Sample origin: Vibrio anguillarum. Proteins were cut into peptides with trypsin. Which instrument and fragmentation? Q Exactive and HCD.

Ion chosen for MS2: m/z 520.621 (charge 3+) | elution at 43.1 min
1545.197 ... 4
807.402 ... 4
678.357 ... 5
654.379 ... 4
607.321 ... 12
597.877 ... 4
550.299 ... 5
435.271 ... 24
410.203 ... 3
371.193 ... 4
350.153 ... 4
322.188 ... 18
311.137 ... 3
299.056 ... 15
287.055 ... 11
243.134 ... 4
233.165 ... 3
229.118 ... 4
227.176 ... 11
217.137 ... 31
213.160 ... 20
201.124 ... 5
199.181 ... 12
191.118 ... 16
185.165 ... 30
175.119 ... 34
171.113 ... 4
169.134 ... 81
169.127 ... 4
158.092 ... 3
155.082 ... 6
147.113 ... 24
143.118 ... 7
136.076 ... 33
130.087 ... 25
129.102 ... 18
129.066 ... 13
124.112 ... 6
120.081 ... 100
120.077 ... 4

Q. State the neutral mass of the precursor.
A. In daltons, 1558.841, from (m/z − 1.00728) × 3.

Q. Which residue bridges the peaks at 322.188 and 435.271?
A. A gap of 113.083 fits leucine or isoleucine (L/I), residue mass 113.084.

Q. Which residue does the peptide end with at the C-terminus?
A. R = arginine.

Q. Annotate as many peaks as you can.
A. {"175.119": "y1+", "322.188": "y2+", "435.271": "y3+", "550.299": "y4+", "607.321": "y5+", "678.357": "y6+", "807.402": "y7+", "213.160": "b2+", "654.379": "b6+", "158.092": "y1-NH3+", "185.165": "a2+", "129.066": "int(AG)", "143.118": "int(AV-CO)", "171.113": "int(AV)", "199.181": "int(LL-CO)", "201.124": "int(VE-CO)", "227.176": "int(LL)", "229.118": "int(VE)", "243.134": "int(LE)", "371.193": "int(LEQ)", "120.081": "Imm-F"}

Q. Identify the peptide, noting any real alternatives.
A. VLLEQAVEAGDIFR
Match confidence: very high

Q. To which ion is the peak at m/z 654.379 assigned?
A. That peak, m/z 654.379, is b6+: the first 6 residues (VLLEQA), charge 1+.

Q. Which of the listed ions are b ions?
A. b2 and b6.